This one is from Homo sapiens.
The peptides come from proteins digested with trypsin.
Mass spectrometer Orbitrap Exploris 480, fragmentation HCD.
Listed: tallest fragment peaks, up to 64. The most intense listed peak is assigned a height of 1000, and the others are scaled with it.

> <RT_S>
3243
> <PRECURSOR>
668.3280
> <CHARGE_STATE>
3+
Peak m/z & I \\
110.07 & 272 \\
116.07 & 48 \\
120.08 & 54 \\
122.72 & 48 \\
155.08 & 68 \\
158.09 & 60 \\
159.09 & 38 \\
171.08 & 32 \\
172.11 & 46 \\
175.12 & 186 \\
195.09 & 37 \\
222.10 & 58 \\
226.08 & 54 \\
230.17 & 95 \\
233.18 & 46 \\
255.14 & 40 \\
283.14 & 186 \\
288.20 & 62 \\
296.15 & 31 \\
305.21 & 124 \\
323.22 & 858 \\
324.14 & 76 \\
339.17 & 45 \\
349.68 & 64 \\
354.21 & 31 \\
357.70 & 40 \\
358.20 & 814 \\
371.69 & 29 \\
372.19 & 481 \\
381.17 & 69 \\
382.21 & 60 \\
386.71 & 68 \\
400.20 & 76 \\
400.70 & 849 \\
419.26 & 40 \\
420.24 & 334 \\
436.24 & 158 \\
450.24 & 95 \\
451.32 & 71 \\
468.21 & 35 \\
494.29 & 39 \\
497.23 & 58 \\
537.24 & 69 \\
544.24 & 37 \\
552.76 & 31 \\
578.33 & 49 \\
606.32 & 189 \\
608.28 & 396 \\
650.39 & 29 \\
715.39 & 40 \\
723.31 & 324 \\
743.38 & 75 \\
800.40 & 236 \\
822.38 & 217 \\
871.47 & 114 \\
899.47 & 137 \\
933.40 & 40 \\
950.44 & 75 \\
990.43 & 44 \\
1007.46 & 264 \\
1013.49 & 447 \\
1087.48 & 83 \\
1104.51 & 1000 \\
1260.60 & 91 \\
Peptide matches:
1. [TMTpro]-DWHGVPGQVDAAM[Dioxidation]AGR	high
Cleavages seen: 12 of 15; From protein: Vitronectin (VTN, P04004); Position in protein: 338-353; Neutral mass: 2001.962 Da
Explained peaks: 175.12: y1 | 537.24: y5 | 608.28: y6 | 723.31: y7 | 822.38: y8 | 950.44: y9 | 1007.46: y10 | 1104.51: y11 | 552.76: y11^2 | 1260.60: y13 | 420.24: b1 | 606.32: b2 | 743.38: b3 | 372.19: b3^2 | 800.40: b4 | 400.70: b4^2 | 899.47: b5 | 450.24: b5^2 | 158.09: y1-NH3 | 933.40: y9-NH3 | 990.43: y10-NH3 | 1087.48: y11-NH3 | 544.24: y11-NH3^2 | 578.33: a2 | 715.39: a3 | 871.47: a5 | 155.08: int PG | 195.09: int HG | 283.14: int PGQ | 296.15: int WH-CO | 324.14: int WH | 381.17: int WHG | 382.21: int VPGQ | 497.23: int PGQVD | 110.07: imm H | 159.09: imm W | 305.21: intact tag